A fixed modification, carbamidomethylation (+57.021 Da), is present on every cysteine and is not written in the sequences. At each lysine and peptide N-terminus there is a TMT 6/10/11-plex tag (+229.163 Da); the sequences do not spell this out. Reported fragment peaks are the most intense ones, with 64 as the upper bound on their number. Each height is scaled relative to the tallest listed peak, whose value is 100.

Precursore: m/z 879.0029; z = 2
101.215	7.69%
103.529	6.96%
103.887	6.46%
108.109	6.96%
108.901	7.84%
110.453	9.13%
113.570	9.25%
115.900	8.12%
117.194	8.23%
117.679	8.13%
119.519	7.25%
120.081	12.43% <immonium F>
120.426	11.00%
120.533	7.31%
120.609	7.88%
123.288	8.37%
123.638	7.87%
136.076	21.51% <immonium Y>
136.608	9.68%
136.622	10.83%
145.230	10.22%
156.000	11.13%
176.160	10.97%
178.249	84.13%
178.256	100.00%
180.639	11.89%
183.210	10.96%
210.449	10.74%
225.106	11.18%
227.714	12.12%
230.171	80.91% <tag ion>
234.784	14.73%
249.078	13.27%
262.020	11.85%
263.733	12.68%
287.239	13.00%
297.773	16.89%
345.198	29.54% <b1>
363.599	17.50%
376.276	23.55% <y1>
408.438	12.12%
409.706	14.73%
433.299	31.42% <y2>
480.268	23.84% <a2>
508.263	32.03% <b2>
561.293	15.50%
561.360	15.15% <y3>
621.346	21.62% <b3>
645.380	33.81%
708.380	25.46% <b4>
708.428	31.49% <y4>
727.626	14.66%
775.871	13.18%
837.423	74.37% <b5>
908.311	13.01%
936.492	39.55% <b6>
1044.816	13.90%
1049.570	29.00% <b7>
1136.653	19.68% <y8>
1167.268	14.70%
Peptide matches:
#1 DYLSEVLFQGK [almost certain]
PTMs: only the fixed ones; Formula: C76[13C]8H131N15[15N]2O23; Error: +5.7 ppm; Intensity explained: 43%; Bonds covered: 10 of 10; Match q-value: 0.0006; Taxon: Desulfitobacterium hafniense; Neutral mass: 1755.991 Da; Stretches of unproven order: none

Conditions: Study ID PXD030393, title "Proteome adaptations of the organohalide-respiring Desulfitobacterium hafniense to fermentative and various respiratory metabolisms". Sample species: Desulfitobacterium hafniense DCB-2. Experimental condition: strain: DCB-2; material: cells; extract: OFF-Gel peptide fraction; fraction: 01. Peptides were produced with trypsin as the protease. Run on Orbitrap Fusion Lumos, fragmented with HCD.